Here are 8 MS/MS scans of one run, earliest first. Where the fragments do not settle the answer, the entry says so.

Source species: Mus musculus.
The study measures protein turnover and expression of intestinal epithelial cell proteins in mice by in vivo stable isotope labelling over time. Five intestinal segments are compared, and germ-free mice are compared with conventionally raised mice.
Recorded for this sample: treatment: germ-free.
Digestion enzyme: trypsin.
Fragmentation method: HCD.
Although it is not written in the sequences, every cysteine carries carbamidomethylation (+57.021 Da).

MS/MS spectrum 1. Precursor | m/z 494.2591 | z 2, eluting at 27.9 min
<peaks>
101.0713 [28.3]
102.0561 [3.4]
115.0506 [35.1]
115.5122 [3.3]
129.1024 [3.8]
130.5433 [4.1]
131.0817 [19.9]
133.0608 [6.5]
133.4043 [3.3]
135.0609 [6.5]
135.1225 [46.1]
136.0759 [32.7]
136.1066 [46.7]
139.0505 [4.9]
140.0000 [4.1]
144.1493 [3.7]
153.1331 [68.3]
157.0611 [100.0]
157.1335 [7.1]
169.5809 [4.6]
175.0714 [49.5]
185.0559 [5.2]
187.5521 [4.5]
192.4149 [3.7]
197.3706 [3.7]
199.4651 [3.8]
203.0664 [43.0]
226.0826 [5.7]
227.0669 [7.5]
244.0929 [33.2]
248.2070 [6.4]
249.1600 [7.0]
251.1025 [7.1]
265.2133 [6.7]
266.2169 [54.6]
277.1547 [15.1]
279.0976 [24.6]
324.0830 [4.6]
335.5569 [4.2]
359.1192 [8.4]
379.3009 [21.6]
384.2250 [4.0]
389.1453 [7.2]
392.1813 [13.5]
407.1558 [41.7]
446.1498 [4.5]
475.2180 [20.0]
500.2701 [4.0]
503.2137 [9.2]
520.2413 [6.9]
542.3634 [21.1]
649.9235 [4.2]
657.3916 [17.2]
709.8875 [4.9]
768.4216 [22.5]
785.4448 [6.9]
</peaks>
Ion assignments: {"y1": 153.13, "y2": 266.22, "y3": 379.30, "y4": 542.36, "y5": 657.39, "y6": 785.44, "b2": 203.07, "b4": 446.15, "y1-H2O": 135.12, "y1-NH3": 136.11, "y2-H2O": 248.21, "y6-NH3": 768.42, "y6-H2O++": 384.23, "b2-H2O": 185.06, "a2": 175.07, "DQ internal": 244.09, "YI-CO internal": 249.16, "DY-CO internal": 251.10, "YI internal": 277.15, "DY internal": 279.10, "DQD internal": 359.12, "DYI internal": 392.18, "QDY internal": 407.16, "QDYI internal": 520.24, "imm(Q)": 101.07, "imm(Y)": 136.08}
Candidate sequences:
  SDQDYILK(+6) (prob. 0.99)
Backbone bonds with an ion: 6 of 7 | Neutral mass: 986.504 Da | Order not fixed by the main ion series: S1-D2

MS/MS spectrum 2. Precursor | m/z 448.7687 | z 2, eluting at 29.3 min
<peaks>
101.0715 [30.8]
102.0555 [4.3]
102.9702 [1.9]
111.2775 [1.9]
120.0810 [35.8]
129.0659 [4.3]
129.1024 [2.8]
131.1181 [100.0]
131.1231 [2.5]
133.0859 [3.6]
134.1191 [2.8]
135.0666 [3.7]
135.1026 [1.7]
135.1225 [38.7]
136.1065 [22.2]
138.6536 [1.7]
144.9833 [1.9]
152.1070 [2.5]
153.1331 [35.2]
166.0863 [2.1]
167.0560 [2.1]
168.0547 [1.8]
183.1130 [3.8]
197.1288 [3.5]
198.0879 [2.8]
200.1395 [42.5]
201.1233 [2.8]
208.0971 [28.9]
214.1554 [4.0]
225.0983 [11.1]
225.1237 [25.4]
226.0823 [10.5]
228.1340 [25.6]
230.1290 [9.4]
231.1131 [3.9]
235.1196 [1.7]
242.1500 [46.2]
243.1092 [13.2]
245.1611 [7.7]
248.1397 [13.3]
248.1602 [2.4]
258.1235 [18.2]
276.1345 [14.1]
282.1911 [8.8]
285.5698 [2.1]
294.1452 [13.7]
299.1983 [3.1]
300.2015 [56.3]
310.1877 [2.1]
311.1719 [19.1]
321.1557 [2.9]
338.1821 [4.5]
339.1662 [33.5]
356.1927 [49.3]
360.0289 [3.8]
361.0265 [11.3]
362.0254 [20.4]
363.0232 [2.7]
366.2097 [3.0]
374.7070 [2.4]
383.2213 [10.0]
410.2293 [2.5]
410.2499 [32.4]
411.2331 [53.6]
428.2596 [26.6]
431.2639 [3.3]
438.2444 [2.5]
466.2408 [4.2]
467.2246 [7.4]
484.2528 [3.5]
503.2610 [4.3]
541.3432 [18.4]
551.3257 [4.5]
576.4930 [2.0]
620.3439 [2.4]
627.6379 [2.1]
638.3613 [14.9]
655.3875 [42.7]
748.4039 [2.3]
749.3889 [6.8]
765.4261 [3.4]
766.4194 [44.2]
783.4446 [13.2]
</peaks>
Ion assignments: {"y1": 153.13, "y2": 300.20, "y3": 428.26, "y4": 541.34, "y5": 655.39, "y6": 783.44, "b2": 242.15, "b3": 356.19, "y1-H2O": 135.12, "y1-NH3": 136.11, "y2-H2O": 282.19, "y3-H2O": 410.25, "y3-NH3": 411.23, "y5-NH3": 638.36, "y6-NH3": 766.42, "b2-NH3": 225.12, "b3-H2O": 338.18, "b3-NH3": 339.17, "a2": 214.16, "NI-CO internal": 200.14, "NI internal": 228.13, "QN internal": 243.11, "QF-CO internal": 248.14, "QF internal": 276.13, "QNIQ internal": 484.25, "NIQF internal": 503.26, "imm(Q)": 101.07, "imm(F)": 120.08}
Candidate sequences:
  LQNIQFK(+6) (prob. 0.99)
Backbone bonds with an ion: 6 of 6 | Neutral mass: 895.523 Da | Order not fixed by the main ion series: none

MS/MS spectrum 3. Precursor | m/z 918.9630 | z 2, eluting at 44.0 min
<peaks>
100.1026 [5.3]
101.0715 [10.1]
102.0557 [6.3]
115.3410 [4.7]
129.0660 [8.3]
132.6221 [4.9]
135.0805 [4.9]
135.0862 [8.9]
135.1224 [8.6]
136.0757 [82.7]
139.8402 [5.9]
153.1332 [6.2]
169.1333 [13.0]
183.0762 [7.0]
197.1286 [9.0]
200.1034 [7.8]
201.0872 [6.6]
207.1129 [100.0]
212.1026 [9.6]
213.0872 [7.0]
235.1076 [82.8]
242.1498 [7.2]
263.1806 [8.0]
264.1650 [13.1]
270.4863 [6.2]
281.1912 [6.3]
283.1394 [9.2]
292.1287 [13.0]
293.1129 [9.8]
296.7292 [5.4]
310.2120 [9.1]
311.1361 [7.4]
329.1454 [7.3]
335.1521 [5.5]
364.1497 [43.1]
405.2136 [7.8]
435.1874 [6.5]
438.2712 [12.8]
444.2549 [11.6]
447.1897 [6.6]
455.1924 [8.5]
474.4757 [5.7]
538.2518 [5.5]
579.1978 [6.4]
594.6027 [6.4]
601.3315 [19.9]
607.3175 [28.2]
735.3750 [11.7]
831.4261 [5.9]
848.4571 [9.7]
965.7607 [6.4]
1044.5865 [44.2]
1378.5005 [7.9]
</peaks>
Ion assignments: {"y1": 153.13, "y2": 281.19, "y3": 444.25, "y4": 607.32, "y5": 735.38, "y6": 848.46, "y8": 1044.59, "b2": 235.11, "b3": 364.15, "b4": 435.19, "y1-H2O": 135.12, "y2-H2O": 263.18, "y2-NH3": 264.17, "y6-NH3": 831.43, "a2": 207.11, "PV-CO internal": 169.13, "EA-H2O internal": 183.08, "PV internal": 197.13, "AQ internal": 200.10, "EA internal": 201.09, "LQ internal": 242.15, "QY internal": 292.13, "YE internal": 293.11, "PVL internal": 310.21, "EAQ-H2O internal": 311.14, "EAQ internal": 329.15, "LQY internal": 405.21, "PVLQ internal": 438.27, "QYY internal": 455.19, "PVLQY internal": 601.33, "imm(Q)": 101.07, "imm(E)": 102.06, "imm(Y)": 136.08}
Candidate sequences:
  AYEAQTEPVLQYYQK(+6) (prob. 0.99)
Backbone bonds with an ion: 10 of 14 | Neutral mass: 1835.911 Da | Order not fixed by the main ion series: A1-Y2, Q5-E7, P8-V9

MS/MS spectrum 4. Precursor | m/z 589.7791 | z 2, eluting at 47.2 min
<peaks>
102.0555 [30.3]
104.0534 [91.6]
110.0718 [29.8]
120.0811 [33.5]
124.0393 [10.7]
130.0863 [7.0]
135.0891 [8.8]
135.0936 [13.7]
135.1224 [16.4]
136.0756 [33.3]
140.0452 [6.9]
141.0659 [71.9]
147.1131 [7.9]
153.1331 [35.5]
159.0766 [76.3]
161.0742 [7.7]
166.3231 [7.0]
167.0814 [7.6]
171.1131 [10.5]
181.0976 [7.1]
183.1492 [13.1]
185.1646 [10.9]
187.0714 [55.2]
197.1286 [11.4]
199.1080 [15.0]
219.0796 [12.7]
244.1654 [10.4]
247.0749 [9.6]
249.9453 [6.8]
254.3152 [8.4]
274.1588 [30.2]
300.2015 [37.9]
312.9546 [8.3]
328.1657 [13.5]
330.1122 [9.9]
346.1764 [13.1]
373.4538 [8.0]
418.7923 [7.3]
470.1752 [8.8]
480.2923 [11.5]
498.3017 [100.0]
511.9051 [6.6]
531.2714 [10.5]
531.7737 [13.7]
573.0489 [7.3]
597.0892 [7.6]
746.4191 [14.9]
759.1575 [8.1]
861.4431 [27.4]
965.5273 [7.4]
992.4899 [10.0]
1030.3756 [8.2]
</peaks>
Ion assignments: {"y1": 153.13, "y2": 300.20, "y4": 498.30, "y6": 746.42, "y7": 861.44, "y8": 992.49, "b2": 187.07, "y1-H2O": 135.12, "y4-H2O": 480.29, "a2": 159.08, "PT-CO internal": 171.11, "PT-H2O internal": 181.10, "PT internal": 199.11, "MD-CO internal": 219.08, "MD internal": 247.07, "TFP-H2O internal": 328.17, "TFP internal": 346.18, "imm(E)": 102.06, "imm(M)": 104.05, "imm(F)": 120.08}
Candidate sequences:
  GEMDTFPTFK(+6) (prob. 0.99)
Backbone bonds with an ion: 6 of 9 | Neutral mass: 1177.544 Da | Order not fixed by the main ion series: G1-E2, T5-F6, P7-T8

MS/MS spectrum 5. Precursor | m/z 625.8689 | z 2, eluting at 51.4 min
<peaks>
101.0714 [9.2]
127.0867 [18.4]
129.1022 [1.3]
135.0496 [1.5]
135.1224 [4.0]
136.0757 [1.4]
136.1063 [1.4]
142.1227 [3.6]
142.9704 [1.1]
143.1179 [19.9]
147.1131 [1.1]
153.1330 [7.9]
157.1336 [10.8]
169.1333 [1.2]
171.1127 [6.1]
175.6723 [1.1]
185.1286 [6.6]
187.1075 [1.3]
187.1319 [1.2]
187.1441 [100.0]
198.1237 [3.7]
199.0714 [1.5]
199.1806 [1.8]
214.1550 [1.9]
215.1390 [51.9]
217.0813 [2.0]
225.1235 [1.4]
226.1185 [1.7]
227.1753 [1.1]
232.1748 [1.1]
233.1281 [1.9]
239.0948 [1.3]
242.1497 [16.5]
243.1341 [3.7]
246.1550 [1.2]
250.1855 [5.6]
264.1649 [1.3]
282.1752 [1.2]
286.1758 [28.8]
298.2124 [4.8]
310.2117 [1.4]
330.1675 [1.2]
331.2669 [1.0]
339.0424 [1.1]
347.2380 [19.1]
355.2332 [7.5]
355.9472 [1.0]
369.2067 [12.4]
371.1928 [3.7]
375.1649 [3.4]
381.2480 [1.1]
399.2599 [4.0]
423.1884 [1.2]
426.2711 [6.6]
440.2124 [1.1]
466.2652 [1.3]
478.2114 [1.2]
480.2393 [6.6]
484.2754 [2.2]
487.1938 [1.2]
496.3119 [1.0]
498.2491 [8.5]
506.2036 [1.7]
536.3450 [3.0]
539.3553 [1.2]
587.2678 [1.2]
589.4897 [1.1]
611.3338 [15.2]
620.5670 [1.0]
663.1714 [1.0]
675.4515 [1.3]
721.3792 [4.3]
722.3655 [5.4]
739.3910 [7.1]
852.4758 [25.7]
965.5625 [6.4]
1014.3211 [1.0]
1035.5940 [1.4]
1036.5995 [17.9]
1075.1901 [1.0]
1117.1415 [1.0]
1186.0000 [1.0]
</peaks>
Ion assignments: {"y1": 153.13, "y2": 282.18, "y3": 369.21, "y4": 498.25, "y5": 611.33, "y6": 739.39, "y7": 852.48, "y8": 965.56, "y9": 1036.60, "b2": 215.14, "b3": 286.18, "b4": 399.26, "y1-H2O": 135.12, "y1-NH3": 136.11, "y2-H2O": 264.16, "y4-H2O": 480.24, "y6-H2O": 721.38, "y6-NH3": 722.37, "b4-H2O": 381.25, "a2": 187.14, "LA-CO internal": 157.13, "LA internal": 185.13, "ES-H2O internal": 199.07, "IL-CO internal": 199.18, "LQ-CO internal": 214.16, "ES internal": 217.08, "IE-H2O internal": 225.12, "IL internal": 227.18, "LQ internal": 242.15, "IE internal": 243.13, "LAI internal": 298.21, "IES internal": 330.17, "ILQ internal": 355.23, "QIE internal": 371.19, "AILQ internal": 426.27, "LQIE internal": 484.28, "imm(Q)": 101.07}
Candidate sequences:
  TLAILQIESEK(+6) (prob. 0.99)
Backbone bonds with an ion: 9 of 10 | Neutral mass: 1249.723 Da | Order not fixed by the main ion series: T1-L2

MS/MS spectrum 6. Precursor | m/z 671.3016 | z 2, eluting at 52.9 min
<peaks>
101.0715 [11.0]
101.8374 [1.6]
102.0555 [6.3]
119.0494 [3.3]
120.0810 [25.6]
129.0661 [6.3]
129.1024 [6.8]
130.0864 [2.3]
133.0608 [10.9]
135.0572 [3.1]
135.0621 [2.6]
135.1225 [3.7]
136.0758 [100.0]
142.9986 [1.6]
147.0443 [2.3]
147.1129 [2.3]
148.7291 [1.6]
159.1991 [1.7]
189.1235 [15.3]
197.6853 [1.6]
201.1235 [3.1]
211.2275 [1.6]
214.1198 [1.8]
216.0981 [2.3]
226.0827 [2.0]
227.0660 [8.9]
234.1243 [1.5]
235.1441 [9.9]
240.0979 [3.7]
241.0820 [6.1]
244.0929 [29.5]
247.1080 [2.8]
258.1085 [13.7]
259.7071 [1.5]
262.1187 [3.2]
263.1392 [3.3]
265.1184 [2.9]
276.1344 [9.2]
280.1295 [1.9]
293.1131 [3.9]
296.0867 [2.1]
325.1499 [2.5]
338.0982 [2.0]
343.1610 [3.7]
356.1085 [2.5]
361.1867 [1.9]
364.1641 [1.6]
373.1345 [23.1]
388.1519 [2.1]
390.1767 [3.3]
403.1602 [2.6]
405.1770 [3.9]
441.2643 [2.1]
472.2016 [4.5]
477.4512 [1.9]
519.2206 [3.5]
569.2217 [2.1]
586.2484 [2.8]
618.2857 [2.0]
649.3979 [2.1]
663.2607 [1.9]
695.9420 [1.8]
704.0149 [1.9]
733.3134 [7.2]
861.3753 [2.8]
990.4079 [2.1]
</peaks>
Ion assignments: {"y2": 189.12, "b2": 244.09, "b3": 373.13, "b4": 472.20, "b5": 586.25, "b6": 733.31, "b7": 861.38, "b8": 990.41, "b2-H2O": 226.08, "b2-NH3": 227.07, "b3-NH3": 356.11, "b5-NH3": 569.22, "a2": 216.10, "VN internal": 214.12, "NF-CO internal": 234.12, "YV-CO internal": 235.14, "QE-H2O internal": 240.10, "QE internal": 258.11, "NF internal": 262.12, "YV internal": 263.14, "EY-CO internal": 265.12, "FQ internal": 276.13, "EY internal": 293.11, "EVN-H2O internal": 325.15, "EVN internal": 343.16, "VNF internal": 361.19, "NFQ internal": 390.18, "FQE internal": 405.18, "NFQE internal": 519.22, "imm(Q)": 101.07, "imm(E)": 102.06, "imm(F)": 120.08, "imm(Y)": 136.08}
Candidate sequences:
  DQEVNFQEYVA (prob. 0.99)
Backbone bonds with an ion: 8 of 10 | Neutral mass: 1340.589 Da | Order not fixed by the main ion series: D1-Q2, V10-A11

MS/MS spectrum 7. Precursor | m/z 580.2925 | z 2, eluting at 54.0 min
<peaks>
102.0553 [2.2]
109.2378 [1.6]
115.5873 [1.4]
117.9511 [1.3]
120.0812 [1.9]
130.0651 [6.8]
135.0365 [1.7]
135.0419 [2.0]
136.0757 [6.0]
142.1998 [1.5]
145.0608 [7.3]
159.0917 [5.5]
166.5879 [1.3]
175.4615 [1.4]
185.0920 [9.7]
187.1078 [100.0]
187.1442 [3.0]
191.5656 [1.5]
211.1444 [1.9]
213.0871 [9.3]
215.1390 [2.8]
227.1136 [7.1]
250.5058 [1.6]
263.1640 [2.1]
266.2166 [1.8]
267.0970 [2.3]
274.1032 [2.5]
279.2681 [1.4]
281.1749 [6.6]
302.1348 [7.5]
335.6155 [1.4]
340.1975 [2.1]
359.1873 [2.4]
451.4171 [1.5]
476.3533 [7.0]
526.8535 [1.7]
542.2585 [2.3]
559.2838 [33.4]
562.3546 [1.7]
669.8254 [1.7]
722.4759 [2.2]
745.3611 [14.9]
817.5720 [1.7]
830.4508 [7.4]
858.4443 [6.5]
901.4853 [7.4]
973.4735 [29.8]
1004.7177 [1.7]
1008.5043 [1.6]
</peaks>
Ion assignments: -
Candidate sequences: no confident match
Neutral mass: 1158.570 Da

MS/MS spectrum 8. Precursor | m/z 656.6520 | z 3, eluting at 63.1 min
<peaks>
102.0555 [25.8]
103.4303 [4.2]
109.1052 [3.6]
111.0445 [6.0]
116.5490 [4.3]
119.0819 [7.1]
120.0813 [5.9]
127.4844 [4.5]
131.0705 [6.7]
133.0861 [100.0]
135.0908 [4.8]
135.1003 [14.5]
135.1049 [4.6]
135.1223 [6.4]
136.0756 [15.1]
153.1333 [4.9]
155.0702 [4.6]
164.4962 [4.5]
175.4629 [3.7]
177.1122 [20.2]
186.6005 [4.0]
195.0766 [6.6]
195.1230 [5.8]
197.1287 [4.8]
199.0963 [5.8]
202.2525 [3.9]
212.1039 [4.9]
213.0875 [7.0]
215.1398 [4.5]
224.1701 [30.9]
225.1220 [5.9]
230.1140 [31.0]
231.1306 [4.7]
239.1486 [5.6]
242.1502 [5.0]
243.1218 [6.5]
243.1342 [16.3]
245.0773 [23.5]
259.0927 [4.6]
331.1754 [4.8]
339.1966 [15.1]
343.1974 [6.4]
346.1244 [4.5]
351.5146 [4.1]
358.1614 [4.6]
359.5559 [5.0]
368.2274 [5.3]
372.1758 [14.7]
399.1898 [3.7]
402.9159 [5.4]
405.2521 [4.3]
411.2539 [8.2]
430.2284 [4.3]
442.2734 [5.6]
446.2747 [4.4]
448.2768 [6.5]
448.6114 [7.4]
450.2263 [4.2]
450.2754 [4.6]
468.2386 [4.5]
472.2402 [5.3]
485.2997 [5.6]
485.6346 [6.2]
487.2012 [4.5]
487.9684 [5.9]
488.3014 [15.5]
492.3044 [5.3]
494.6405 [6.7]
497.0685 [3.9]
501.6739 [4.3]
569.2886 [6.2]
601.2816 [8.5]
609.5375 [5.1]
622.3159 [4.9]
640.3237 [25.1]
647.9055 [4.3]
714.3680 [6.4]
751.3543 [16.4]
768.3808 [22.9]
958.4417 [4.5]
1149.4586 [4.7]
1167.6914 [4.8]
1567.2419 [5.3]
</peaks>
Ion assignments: {"y1": 153.13, "y2": 224.17, "y3": 339.20, "y4": 468.24, "y5": 569.29, "y6": 640.32, "y7": 768.38, "b2": 230.11, "b3": 343.20, "b4": 472.24, "b5": 601.28, "b6": 714.37, "b8": 958.44, "y1-H2O": 135.12, "y4-H2O": 450.23, "y6-H2O": 622.32, "y7-NH3": 751.35, "b2-H2O": 212.10, "b2-NH3": 213.09, "TED internal": 346.12, "LED internal": 358.16, "LEE internal": 372.18, "ELED internal": 487.20, "imm(E)": 102.06}
Candidate sequences:
  TQLEELEDELQATEDAK(+6) (prob. 0.99)
Backbone bonds with an ion: 13 of 16 | Neutral mass: 1966.934 Da | Order not fixed by the main ion series: T1-Q2, E7-D8, E9-L10